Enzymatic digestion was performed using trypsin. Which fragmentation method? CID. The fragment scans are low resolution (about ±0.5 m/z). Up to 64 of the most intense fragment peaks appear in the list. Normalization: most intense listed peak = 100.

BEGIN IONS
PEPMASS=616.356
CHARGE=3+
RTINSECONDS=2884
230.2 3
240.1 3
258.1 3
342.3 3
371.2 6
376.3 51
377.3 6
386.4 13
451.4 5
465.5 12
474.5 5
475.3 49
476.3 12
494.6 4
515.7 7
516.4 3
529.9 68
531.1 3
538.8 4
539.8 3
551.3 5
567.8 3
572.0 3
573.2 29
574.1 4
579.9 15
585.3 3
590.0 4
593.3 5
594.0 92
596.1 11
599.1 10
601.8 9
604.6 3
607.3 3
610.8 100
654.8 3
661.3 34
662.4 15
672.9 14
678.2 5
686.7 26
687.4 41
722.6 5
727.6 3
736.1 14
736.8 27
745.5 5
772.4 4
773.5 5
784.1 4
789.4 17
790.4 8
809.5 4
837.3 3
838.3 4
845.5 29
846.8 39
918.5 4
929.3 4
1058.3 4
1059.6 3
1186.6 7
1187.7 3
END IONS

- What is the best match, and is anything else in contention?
  [TMT6plex]-RVQTSQEQWVK[TMT6plex]
Chance of being right: 0.99

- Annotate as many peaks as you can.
  y(1) 376.3
y(1) M+1 377.3
b(1) 386.4
b(6)^2 465.5
y(2) 475.3
y(2) M+1 476.3
b(7)^2 529.9
b(8)^2 594.0
y(3) 661.3
y(3) M+1 662.4
y(9)-H2O^2 672.9
b(9)^2 687.4
b(10)^2 736.8
y(4) 789.4
y(4) M+1 790.4
y(5) 918.5
b(8) 1186.6
b(8) M+1 1187.7